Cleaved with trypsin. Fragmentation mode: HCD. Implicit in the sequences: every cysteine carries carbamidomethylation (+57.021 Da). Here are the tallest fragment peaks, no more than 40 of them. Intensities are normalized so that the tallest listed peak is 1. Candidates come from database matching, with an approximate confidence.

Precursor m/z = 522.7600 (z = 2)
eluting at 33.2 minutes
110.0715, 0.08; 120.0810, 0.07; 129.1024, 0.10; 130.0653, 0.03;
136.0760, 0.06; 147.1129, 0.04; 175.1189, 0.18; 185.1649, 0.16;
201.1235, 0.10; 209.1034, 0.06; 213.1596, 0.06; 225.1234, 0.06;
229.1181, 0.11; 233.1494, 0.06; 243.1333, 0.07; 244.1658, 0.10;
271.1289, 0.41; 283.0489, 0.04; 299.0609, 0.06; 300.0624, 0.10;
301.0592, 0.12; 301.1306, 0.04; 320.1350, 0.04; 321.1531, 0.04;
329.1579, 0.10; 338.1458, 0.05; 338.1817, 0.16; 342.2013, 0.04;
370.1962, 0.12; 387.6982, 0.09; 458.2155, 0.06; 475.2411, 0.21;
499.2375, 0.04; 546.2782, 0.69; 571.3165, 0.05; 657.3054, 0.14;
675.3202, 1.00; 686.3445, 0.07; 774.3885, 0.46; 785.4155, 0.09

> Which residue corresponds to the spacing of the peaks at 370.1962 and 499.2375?
Difference 129.0413, in line with glutamate (E) (residue mass 129.0426).

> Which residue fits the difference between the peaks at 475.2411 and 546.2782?
That is a gap of 71.0371, so it matches alanine (A) (residue mass 71.0371).

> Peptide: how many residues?
8 residues.

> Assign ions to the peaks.
Imm-H	110.0715
Imm-Y	136.0760
y1	175.1189
int(IV-CO)	185.1649
int(VE-CO)	201.1235
int(AH)	209.1034
int(IV)	213.1596
int(VE)	229.1181
a2	243.1333
b2	271.1289
int(HY)	301.1306
int(EAH-H2O)	320.1350
y2-NH3	321.1531
y5-H2O++	329.1579
int(EAH)	338.1458
y2	338.1817
a3	342.2013
b3	370.1962
y6++	387.6982
y3-NH3	458.2155
y3	475.2411
b4	499.2375
y4	546.2782
y5-H2O	657.3054
y5	675.3202
y6	774.3885

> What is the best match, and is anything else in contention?
(+42.01)-DIVEAHYR
Confidence in the match: 99%
Not ruled out: none found

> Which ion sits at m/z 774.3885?
m/z: 774.3885 | Ion: y6 | Description: the last 6 residues (VEAHYR), charge 1+

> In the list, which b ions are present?
b2, b3 and b4.

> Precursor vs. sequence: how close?
Expected m/z 522.7591; deviation +1.8 ppm.

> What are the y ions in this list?
y1, y2, y3, y4, y5 and y6.